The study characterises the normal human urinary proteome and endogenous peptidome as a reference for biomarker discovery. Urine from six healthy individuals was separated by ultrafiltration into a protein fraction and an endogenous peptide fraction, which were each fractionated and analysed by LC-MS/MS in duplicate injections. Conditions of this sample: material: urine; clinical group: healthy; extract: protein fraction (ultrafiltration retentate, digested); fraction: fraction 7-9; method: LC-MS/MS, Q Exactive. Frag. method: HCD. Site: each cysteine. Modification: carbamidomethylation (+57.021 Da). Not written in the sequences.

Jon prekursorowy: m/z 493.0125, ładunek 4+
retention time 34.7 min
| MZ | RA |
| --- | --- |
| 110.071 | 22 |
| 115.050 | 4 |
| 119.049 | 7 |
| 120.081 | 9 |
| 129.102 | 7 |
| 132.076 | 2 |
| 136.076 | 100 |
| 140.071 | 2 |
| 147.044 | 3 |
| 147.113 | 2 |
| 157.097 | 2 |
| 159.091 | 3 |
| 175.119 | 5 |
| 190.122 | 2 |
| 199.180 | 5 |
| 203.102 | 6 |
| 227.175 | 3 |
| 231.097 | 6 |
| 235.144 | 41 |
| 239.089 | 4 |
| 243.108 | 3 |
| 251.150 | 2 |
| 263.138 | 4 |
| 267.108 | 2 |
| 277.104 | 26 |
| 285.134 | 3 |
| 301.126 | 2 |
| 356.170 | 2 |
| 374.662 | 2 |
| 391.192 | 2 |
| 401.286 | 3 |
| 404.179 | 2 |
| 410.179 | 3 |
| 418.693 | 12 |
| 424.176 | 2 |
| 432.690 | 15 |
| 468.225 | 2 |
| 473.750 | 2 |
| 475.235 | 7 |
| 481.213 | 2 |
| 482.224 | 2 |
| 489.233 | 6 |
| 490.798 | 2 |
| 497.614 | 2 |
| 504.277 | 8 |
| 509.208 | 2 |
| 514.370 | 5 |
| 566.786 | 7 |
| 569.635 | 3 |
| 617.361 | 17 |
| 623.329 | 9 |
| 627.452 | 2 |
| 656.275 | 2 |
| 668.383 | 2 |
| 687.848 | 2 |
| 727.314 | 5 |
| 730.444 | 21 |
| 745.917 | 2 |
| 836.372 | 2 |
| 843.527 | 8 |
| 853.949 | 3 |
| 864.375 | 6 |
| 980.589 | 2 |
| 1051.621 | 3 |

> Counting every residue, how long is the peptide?
A total of 17 residues.

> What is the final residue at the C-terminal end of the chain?
It is threonine (T).

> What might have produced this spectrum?
1. YVGGQEHFAHLLILRDT (confidence 0.99)

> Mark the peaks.
immonium H at 110.07, int. GG at 115.05, immonium F at 120.08, int. VG-28 at 129.10, immonium Y at 136.08, int. VG at 157.10, int. LL-28 at 199.18, int. LL at 227.18, a2 at 235.14, int. GGQ at 243.11, int. HL at 251.15, b2 at 263.14, int. EH at 267.11, int. HF at 285.13, int. HFA at 356.17, y3 at 391.19, y8^2+ at 490.80, y4 at 504.28, y15^3+ at 569.64, y5 at 617.36, y11^2+ at 668.38, y6 at 730.44, y7 at 843.53, y15^2+ at 853.95, y8 at 980.59, y9 at 1051.62

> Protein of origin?
Alpha-1-acid glycoprotein 1 (ORM1, P02763), residues 109 to 125.

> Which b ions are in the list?
b2.

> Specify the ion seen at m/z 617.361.
For m/z 617.361, the assignment is y5: the last 5 residues (ILRDT), charge 1+.